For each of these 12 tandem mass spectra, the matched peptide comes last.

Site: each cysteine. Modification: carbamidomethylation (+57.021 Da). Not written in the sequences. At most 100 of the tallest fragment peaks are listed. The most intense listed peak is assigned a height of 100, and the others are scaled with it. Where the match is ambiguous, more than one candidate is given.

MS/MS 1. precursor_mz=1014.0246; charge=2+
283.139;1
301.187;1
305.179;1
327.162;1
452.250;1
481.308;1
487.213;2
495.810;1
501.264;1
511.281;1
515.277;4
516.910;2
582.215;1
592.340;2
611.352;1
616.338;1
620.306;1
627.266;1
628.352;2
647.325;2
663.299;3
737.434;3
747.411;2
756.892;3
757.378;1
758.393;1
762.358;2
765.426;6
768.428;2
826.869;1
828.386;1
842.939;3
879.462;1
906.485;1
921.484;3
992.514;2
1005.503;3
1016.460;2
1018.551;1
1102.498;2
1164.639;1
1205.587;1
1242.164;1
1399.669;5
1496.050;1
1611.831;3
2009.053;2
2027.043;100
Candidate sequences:
* SVGTAVLHGTIQTVNEDTGK [90%]
Cleavages seen: 9 of 19 | Precursor neutral mass: 2026.035 Da
Fragment assignments: y3 at 305.179, y6 at 663.299, y7 at 762.358, y11 at 1205.587, y13 at 1399.669, y14^2+ at 756.892, y15 at 1611.831, b6 at 515.277, b8 at 765.426, b12 at 1164.639, b4-H2O at 327.162, b8-H2O at 747.411, b11-H2O at 1018.551, parent-NH3^2+ at 1005.503, parent at 2027.043

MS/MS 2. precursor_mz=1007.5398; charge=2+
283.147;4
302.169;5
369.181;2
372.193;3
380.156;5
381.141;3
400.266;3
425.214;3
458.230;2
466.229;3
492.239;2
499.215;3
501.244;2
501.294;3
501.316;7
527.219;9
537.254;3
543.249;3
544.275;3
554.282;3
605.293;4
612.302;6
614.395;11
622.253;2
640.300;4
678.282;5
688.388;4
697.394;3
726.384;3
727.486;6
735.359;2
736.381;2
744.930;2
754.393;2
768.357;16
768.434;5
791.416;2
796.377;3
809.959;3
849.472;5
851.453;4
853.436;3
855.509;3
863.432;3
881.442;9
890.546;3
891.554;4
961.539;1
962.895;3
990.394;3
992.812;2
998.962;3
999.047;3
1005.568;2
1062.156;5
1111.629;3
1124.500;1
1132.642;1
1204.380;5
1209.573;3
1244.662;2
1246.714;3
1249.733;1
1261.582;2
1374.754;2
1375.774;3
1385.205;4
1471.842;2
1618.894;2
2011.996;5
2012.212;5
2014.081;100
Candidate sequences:
* YFSEIQIQDYILTRPK [99%]
Cleavages seen: 10 of 15 | Precursor neutral mass: 2013.065 Da
Fragment assignments: y3 at 400.266, y4 at 501.316, y5 at 614.395, y6 at 727.486, y7 at 890.546, y8 at 1005.568, y10 at 1246.714, y11 at 1374.754, b4 at 527.219, b5 at 640.300, b6 at 768.357, b7 at 881.442, b3-H2O at 380.156, b7-H2O at 863.432, a2 at 283.147, a5 at 612.302

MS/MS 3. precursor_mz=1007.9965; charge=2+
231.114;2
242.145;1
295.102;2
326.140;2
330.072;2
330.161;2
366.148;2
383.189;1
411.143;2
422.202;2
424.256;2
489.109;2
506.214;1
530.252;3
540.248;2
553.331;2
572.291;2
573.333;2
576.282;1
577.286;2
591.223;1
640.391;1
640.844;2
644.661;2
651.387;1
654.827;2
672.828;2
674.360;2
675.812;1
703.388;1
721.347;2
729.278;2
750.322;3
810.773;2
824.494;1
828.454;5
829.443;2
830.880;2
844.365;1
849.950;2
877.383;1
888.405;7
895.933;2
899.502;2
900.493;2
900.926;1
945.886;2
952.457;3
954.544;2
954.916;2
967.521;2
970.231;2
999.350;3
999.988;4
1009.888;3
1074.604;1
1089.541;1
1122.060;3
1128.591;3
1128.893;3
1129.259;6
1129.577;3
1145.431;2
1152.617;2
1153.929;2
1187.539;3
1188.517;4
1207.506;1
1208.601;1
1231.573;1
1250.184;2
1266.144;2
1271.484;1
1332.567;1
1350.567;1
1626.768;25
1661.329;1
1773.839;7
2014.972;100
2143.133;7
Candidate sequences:
* IQFPGECFHAPSAPITSR [90%]
Cleavages seen: 5 of 17 | Precursor neutral mass: 2013.978 Da
Fragment assignments: y5 at 573.333, y8 at 828.454, y9 at 899.502, y15 at 1626.768, y16 at 1773.839, b2 at 242.145, b10 at 1187.539, parent at 2014.972

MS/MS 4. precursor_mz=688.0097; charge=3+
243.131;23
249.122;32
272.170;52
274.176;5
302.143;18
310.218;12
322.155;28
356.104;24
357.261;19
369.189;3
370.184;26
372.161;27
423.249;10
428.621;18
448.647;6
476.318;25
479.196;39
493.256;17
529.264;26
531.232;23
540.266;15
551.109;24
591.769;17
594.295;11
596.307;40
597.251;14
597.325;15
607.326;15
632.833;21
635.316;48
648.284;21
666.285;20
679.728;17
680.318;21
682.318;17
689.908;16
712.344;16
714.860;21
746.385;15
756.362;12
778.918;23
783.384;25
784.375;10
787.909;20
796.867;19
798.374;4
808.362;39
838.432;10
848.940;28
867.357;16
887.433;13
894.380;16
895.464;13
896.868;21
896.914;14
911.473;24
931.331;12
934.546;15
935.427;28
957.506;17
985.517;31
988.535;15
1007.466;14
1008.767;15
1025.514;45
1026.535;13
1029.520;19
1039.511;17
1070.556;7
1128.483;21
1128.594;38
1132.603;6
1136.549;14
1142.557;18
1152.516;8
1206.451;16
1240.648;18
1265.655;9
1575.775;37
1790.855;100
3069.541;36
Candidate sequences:
* RPDNILEFAAHYFTDPR [99%]
Cleavages seen: 8 of 16 | Precursor neutral mass: 2061.007 Da
Fragment assignments: y2 at 272.170, y5 at 635.316, y6 at 798.374, y7 at 935.427, b3 at 369.189, b5 at 596.307, b7 at 838.432, b8 at 985.517, b8^2+ at 493.256, b11^2+ at 632.833, b15 at 1790.855, b9-NH3 at 1039.511, a8 at 957.506, parent-NH3^3+ at 682.318

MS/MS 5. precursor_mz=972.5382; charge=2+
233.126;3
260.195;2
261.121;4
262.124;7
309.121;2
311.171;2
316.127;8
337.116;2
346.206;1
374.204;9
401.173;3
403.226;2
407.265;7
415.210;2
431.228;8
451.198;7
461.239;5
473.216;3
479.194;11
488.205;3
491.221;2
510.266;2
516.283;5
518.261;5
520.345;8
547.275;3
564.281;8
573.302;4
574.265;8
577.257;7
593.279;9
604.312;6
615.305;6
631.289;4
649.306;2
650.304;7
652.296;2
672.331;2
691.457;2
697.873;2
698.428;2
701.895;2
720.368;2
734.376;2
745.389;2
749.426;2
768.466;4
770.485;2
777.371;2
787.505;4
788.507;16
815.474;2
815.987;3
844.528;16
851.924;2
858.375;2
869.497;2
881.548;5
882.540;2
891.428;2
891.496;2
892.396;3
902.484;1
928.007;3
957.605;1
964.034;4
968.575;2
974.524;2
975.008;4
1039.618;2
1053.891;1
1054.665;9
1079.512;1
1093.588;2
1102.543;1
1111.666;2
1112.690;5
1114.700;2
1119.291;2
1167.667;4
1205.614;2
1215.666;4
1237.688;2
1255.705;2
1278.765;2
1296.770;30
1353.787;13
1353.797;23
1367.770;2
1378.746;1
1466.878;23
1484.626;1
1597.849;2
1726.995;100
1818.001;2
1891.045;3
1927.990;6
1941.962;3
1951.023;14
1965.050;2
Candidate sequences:
* SMPYLGPSGPLGPGLIFLK [99%]
Cleavages seen: 11 of 18 | Precursor neutral mass: 1943.062 Da
Fragment assignments: y2 at 260.195, y3 at 407.265, y4 at 520.345, y7 at 787.505, y8 at 844.528, y9 at 957.605, y10 at 1054.665, y11 at 1111.666, b3 at 316.127, b4 at 479.194, b6 at 649.306, y7-NH3 at 770.485, y13-NH3 at 1278.765, b5-H2O at 574.265, b6-H2O at 631.289, a4 at 451.198, parent-NH3^2+ at 964.034

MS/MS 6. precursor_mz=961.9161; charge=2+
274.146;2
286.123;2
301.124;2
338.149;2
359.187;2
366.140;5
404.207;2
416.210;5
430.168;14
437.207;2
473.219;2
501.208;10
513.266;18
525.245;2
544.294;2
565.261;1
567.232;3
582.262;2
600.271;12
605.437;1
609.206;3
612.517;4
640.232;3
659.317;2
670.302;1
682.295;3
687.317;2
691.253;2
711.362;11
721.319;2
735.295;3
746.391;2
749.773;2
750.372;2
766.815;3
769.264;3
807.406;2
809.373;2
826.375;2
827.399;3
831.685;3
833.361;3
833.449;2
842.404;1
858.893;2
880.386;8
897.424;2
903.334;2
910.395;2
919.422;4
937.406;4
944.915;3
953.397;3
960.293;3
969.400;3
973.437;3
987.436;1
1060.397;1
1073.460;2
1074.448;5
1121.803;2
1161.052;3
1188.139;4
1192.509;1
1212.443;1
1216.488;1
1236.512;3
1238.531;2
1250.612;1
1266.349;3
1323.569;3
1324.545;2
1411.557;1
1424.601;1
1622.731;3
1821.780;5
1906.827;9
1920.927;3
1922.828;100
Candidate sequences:
* YHEAVSYSCDPTPGPDK [99%]
Cleavages seen: 12 of 16 | Precursor neutral mass: 1921.818 Da
Fragment assignments: y3 at 359.187, y4 at 416.210, y5 at 513.266, y7 at 711.362, y10 at 1073.460, y11 at 1236.512, y12 at 1323.569, y15 at 1622.731, y16^2+ at 880.386, b2 at 301.124, b3 at 430.168, b4 at 501.208, b5 at 600.271, b6 at 687.317, b8 at 937.406, b10 at 1212.443, y8-NH3 at 809.373, y9-NH3 at 969.400, b5-H2O at 582.262, parent-NH3^2+ at 953.397, internal PTPGPD at 565.261

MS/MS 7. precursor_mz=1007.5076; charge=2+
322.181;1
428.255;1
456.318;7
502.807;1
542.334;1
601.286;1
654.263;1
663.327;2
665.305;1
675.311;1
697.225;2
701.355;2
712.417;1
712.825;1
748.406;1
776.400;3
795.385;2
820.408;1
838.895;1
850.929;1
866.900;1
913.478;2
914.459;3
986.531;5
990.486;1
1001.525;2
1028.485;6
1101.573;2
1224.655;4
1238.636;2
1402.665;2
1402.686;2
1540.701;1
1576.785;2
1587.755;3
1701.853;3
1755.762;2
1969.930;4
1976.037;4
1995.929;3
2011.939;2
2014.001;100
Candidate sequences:
* AIELWYHDPACTTPVLK [90%]
Cleavages seen: 7 of 16 | Precursor neutral mass: 2013.001 Da
Fragment assignments: y4 at 456.318, y9 at 986.531, y10 at 1101.573, y11 at 1238.636, y12^2+ at 701.355, y13 at 1587.755, y14^2+ at 850.929, b6 at 776.400, b8 at 1028.485, b13-H2O at 1540.701, a6 at 748.406

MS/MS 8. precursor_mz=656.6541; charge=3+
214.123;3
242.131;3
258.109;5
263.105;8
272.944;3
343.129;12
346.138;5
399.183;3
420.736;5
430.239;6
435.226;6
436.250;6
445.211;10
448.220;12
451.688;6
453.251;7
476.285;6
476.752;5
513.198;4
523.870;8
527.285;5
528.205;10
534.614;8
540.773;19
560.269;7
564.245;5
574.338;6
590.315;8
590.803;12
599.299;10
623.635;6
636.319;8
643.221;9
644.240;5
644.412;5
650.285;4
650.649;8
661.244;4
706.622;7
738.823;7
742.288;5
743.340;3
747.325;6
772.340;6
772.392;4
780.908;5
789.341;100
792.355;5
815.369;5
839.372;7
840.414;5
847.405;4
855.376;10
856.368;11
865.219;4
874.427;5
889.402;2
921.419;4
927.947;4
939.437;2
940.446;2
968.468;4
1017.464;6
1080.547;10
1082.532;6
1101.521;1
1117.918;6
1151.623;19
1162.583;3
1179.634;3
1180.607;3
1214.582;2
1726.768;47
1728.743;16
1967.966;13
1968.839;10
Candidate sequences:
* IKPHLM(ox)SQEVPEDWDK [90%]
Cleavages seen: 7 of 15 | Precursor neutral mass: 1966.940 Da
Fragment assignments: y3 at 448.220, y6 at 789.341, y8 at 1017.464, y13^2+ at 815.369, y14 at 1726.768, y15^2+ at 927.947, b9 at 1080.547, b9^2+ at 540.773, b10 at 1179.634, b10^2+ at 590.315, y9-H2O^2+ at 564.245, y14-NH3^2+ at 855.376, b10-NH3 at 1162.583, a10 at 1151.623, parent-H2O^3+ at 650.649, parent at 1967.966

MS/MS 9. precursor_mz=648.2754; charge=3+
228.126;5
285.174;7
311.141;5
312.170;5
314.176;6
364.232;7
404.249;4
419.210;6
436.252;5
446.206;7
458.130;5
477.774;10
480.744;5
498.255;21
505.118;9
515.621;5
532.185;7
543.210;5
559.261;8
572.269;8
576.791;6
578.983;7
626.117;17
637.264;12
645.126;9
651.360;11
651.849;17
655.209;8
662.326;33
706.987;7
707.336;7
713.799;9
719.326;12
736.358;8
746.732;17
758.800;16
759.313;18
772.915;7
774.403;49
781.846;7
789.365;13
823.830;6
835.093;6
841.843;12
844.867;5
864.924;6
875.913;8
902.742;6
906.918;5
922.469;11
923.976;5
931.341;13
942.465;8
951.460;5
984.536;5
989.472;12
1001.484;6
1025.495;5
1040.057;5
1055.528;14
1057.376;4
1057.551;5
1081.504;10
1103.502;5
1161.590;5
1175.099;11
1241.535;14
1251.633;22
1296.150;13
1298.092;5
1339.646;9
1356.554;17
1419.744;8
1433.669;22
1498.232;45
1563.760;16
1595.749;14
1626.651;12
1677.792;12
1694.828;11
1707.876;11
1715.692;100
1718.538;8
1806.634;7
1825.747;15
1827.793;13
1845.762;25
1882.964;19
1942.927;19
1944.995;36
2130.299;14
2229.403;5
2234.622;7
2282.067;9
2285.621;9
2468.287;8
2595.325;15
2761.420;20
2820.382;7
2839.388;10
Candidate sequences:
* VQAQCDCCFLYWHR [99%]
Cleavages seen: 7 of 13 | Precursor neutral mass: 1941.804 Da
Fragment assignments: y3 at 498.255, y5 at 774.403, y7 at 1081.504, y8 at 1241.535, y9 at 1356.554, y10^2+ at 758.800, y12 at 1715.692, y11-H2O at 1626.651, y13-H2O at 1825.747

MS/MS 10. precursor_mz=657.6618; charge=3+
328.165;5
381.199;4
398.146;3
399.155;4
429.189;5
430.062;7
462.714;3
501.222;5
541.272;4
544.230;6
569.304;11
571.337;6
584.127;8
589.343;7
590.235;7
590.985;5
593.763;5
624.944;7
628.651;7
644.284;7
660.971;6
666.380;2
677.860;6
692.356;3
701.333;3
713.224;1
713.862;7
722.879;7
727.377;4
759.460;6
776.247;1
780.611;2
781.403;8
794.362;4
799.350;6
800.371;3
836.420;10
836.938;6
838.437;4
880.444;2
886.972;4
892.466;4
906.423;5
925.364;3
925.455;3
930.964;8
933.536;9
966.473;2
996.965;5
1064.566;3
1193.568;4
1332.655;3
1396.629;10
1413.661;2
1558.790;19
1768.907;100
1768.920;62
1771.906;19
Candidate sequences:
* SDPIDIEHMSSGLTDLLK [90%]
Cleavages seen: 7 of 17 | Precursor neutral mass: 1969.964 Da
Fragment assignments: y7 at 759.460, y9 at 933.536, y10 at 1064.566, y14 at 1558.790, y15^2+ at 836.420, y16 at 1768.920, y17^3+ at 628.651, y5-H2O at 571.337, y13-NH3^2+ at 713.862

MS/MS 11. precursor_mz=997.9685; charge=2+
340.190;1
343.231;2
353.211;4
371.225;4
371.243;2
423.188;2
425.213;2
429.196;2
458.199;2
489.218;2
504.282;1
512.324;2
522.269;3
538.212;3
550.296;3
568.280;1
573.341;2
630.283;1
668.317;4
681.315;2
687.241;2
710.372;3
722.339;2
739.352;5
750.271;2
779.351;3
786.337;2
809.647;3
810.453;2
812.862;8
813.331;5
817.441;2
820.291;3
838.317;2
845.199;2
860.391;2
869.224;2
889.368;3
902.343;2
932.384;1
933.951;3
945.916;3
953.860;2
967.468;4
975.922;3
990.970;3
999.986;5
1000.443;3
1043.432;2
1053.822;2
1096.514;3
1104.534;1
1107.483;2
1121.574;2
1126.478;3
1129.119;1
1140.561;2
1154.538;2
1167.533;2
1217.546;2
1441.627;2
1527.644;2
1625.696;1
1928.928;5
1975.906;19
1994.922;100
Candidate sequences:
* EKLPACEAEDLATYEQK [90%]
Cleavages seen: 7 of 16 | Precursor neutral mass: 1993.922 Da
Fragment assignments: y5 at 668.317, y6 at 739.352, y8 at 967.468, y9 at 1096.514, y10 at 1167.533, y13 at 1527.644, y14^2+ at 812.862, b3 at 371.225, y6-NH3 at 722.339, y15-H2O^2+ at 860.391, b3-H2O at 353.211, b10-NH3 at 1126.478, a3 at 343.231, parent at 1994.922

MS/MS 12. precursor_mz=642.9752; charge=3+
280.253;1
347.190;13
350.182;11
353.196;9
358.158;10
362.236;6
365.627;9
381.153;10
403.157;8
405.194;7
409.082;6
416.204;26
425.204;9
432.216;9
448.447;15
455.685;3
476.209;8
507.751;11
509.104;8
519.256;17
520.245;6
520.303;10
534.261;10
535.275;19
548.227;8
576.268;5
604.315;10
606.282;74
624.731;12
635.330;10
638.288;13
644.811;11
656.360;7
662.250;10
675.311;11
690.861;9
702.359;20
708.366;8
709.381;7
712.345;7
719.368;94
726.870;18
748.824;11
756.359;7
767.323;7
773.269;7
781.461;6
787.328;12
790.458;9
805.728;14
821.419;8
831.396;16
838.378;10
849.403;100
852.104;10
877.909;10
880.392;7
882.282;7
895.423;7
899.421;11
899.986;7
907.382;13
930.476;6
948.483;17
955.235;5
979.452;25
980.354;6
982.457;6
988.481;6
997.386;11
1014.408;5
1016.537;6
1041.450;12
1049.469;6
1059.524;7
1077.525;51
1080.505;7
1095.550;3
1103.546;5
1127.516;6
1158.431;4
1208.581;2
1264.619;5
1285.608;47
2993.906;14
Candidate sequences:
* HPEGIVSEVEMLSSQER [99%]
Cleavages seen: 9 of 16 | Precursor neutral mass: 1925.904 Da
Fragment assignments: y3 at 432.216, y4 at 519.256, y5 at 606.282, y6 at 719.368, y8 at 979.452, y16^2+ at 895.423, b5 at 534.261, b8 at 849.403, b8^2+ at 425.204, b9 at 948.483, b10 at 1077.525, b11 at 1208.581, b7-H2O at 702.359, b8-H2O at 831.396, b8-H2O^2+ at 416.204, b9-H2O at 930.476, b10-H2O at 1059.524, a8 at 821.419, internal EVE at 358.158

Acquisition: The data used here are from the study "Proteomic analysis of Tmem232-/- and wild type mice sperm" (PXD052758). Material from Mus musculus was analysed. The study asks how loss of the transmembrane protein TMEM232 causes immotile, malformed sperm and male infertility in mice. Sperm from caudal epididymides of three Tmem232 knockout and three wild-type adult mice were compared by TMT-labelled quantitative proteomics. The peptides come from proteins digested with trypsin. Analysis was carried out on timsTOF Pro. Processing: isotope clusters collapsed and converted to charge 1; other peaks left as measured.